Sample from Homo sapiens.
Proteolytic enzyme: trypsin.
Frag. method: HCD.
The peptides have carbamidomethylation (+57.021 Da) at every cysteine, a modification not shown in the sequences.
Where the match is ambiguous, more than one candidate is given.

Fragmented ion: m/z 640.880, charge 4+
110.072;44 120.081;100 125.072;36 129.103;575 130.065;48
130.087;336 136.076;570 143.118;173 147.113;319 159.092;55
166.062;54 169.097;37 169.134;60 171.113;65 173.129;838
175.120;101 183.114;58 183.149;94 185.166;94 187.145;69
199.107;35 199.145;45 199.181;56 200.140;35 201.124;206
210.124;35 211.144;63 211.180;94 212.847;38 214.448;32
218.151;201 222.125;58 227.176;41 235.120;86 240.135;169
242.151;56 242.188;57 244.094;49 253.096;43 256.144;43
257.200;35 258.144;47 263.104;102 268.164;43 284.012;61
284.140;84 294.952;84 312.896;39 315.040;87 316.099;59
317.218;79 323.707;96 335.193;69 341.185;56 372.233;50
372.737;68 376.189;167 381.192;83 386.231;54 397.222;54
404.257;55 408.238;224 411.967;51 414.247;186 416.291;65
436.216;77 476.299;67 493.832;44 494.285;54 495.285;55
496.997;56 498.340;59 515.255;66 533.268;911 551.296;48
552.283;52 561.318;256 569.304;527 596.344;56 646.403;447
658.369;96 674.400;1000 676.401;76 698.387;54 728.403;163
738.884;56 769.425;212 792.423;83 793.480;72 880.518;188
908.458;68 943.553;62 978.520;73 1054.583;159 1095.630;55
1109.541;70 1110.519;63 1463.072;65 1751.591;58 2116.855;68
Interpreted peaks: y1 +K at 147.11, y2 +A at 218.15, y3 +V at 317.22, y4 +V at 416.29, y7 +YTL at 793.48, y8 +S at 880.52, b2 +GI at 171.11, b3 +S at 258.14, b4 +R at 414.25, b5 +F at 561.32, b6 +I at 674.40, b7(2+) +P at 386.23, b9 +PW at 1054.58, y1-H2O at 129.10, y1-NH3 at 130.09, y2-H2O at 200.14, y2-NH3 at 201.12, b3-H2O at 240.14, b4-NH3 at 397.22, a2 at 143.12, a6 at 646.40, internal-PPW at 381.19, imm F at 120.08, imm Y at 136.08, imm W at 159.09
Putative IDs:
1) GISRFIPPWLKKQ[+0.9840]KSYTLVVAK: moderate, 80%
2) GISRFIPPWLKKQKSYTLVVAK at M+1: very weak, 15%
Protein match: Band 4.1-like protein 2 (EPB41L2, O43491); Protein positions: 73-94; Species: Homo sapiens